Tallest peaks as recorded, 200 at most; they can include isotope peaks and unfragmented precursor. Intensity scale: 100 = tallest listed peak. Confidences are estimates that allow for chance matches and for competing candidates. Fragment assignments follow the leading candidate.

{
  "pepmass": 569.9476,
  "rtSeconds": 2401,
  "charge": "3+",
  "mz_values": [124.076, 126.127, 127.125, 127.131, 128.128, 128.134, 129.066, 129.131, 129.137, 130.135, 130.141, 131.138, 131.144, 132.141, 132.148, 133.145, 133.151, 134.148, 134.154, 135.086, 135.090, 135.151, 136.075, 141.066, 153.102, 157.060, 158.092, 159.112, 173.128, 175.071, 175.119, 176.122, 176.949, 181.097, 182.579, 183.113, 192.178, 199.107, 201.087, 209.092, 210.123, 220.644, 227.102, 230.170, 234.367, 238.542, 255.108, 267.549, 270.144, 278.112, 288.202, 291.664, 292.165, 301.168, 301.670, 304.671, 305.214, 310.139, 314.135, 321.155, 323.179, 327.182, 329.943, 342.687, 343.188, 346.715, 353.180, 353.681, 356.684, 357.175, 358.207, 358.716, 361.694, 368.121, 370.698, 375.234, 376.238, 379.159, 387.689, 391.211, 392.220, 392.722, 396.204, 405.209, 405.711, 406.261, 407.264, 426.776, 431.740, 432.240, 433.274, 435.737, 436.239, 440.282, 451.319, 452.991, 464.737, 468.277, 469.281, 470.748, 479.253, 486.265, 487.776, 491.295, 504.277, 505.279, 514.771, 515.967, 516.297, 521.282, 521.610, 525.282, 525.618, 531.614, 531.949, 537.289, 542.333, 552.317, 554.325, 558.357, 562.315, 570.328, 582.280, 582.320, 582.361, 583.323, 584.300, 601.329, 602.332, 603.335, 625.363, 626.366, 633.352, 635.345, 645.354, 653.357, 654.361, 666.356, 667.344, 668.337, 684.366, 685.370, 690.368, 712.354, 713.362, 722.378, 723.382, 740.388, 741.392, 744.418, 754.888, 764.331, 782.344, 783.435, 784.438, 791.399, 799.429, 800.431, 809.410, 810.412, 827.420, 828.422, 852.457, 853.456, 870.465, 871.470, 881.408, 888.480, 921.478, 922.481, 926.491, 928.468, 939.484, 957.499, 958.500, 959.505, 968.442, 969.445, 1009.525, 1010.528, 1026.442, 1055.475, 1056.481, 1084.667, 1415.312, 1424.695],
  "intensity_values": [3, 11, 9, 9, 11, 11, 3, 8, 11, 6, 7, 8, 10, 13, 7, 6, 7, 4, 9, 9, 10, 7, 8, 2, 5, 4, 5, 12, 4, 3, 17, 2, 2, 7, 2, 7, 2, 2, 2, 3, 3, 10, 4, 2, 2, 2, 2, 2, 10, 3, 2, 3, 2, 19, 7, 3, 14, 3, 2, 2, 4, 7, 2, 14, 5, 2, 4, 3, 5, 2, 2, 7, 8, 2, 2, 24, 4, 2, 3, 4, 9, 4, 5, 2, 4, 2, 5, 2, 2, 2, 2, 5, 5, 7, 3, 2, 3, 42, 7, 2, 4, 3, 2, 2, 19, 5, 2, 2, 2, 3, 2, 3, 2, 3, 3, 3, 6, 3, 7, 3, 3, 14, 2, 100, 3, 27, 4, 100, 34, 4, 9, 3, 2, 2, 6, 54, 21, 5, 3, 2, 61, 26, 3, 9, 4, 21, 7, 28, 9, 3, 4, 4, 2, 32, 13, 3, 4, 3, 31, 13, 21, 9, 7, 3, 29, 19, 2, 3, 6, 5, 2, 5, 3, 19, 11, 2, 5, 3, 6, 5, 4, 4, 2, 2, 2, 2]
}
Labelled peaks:
175.119: y1
288.202: y2
375.234: y3
504.277: y4
601.329: y5
301.168: y5²⁺
782.344: y6
881.408: y7
968.442: y8
1055.475: y9
468.277: b1
582.320: b2
653.357: b3
740.388: b4
827.420: b5
926.491: b6
158.092: y1-NH3
358.207: y3-NH3
486.265: y4-H2O
584.300: y5-NH3
684.366: y6-H3PO4
764.331: y6-H2O
342.687: y6-H3PO4²⁺
783.435: y7-H3PO4
392.220: y7-H3PO4²⁺
870.465: y8-H3PO4
435.737: y8-H3PO4²⁺
957.499: y9-H3PO4
479.253: y9-H3PO4²⁺
514.771: y10-H3PO4²⁺
635.345: b3-H2O
722.378: b4-H2O
809.410: b5-H2O
1009.525: b7-H3PO4
440.282: a1
554.325: a2
625.363: a3
799.429: a5
537.289: prec-H3PO4³⁺
157.060: int. SS-H2O
175.071: int. SS
199.107: int. PE-CO
209.092: int. PE-H2O
227.102: int. PE
314.135: int. PES
368.121: int. SVT(ph)
136.075: imm. Y
305.214: cleaved tag
126.127: reporter ion
127.125: reporter ion
127.131: reporter ion
128.128: reporter ion
128.134: reporter ion
129.131: reporter ion
129.137: reporter ion
130.135: reporter ion
130.141: reporter ion
131.138: reporter ion
131.144: reporter ion
132.141: reporter ion
132.148: reporter ion
133.145: reporter ion
133.151: reporter ion
134.148: reporter ion
134.154: reporter ion
135.151: reporter ion
176.122: y1 13C
301.670: y5²⁺ 13C
343.188: y6-H3PO4²⁺ 13C
376.238: y3 13C
392.722: y7-H3PO4²⁺ 13C
436.239: y8-H3PO4²⁺ 13C
469.281: b1 13C
505.279: y4 13C
583.323: b2 13C
602.332: y5 13C
603.335: y5 13C2
626.366: a3 13C
654.361: b3 13C
685.370: y6-H3PO4 13C
723.382: b4-H2O 13C
741.392: b4 13C
784.438: y7-H3PO4 13C
800.431: a5 13C
810.412: b5-H2O 13C
828.422: b5 13C
871.470: y8-H3PO4 13C
958.500: y9-H3PO4 13C
959.505: y9-H3PO4 13C2
969.445: y8 13C
1010.528: b7-H3PO4 13C
1056.481: y9 13C
Top hit: (tmtpro)-YNASSVT(ph)PESLR (high, 99%)
Modified residues: a TMTpro tag on the N-terminus and phosphorylation on T7
Precursor error: +0.5 ppm
Matched intensity: 77%
Cleavages seen: 11 of 11
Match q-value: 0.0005
Protein: Copper-transporting ATPase 1 (ATP7A, Q04656)
Species: Homo sapiens
Neutral mass: 1706.821 Da
Order not fixed by the main ion series: none

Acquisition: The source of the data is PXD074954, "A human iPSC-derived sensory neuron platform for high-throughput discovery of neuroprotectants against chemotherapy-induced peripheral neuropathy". Derived from Homo sapiens. The sample: run type: fraction series; extract: Fe-NTA phosphopeptide enrichment; fraction: 23. Digestion enzyme: trypsin. Instrument and fragmentation method: Orbitrap Ascend, HCD.